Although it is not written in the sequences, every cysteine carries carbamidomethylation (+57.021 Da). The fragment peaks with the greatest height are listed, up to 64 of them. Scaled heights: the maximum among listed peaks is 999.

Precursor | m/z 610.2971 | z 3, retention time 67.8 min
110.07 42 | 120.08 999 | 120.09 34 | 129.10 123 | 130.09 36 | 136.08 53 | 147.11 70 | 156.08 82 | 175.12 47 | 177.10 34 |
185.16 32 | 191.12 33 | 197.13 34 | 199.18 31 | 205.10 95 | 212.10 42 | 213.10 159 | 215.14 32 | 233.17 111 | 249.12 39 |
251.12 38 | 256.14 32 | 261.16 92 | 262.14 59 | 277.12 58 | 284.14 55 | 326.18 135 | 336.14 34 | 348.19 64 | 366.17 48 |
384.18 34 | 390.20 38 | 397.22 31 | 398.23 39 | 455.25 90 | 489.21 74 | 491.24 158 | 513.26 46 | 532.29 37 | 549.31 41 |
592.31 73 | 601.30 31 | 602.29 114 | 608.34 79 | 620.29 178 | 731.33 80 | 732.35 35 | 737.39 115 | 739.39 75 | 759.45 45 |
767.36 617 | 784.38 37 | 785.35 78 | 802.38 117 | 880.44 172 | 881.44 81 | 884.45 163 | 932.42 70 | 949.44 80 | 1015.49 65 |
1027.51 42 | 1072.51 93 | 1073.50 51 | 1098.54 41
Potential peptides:
* M(+15.99)LNNLEAFIFETQDK 99%
Mods: oxidation on M1
Chemical formula: C81H125N19O27S
Calculated monoisotopic mass: 1827.8713 Da
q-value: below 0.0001
Precursor neutral mass: 1827.869 Da
Assigned peaks:
mz,ion
120.08,imm(F)
129.10,y1-H2O+
130.09,y1-NH3+
147.11,y1+
197.13,b2-CH4SO+
233.17,internal FI-CO
249.12,internal FE-CO
261.16,internal FI
262.14,y2+
277.12,internal FE
384.18,y6++
390.20,y3+
489.21,b4+
491.24,y4+
602.29,b5+
620.29,y5+
731.33,b6+
767.36,y6+
785.35,b7-NH3+
802.38,b7+
880.44,y7+
932.42,b8-NH3+
949.44,b8+
1027.51,y8+
1098.54,y9+

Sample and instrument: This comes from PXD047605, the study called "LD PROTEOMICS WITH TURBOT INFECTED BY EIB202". Species: Scophthalmus maximus. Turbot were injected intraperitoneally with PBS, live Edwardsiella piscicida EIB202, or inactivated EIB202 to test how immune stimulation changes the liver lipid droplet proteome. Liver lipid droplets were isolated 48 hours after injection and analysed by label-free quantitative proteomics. Sample details: material: liver lipid droplets; time: 48 hours post-injection; treatment: PBS injection (control). The proteins were cleaved with trypsin. Peptides were fragmented with HCD and the spectra were recorded on Q Exactive HF.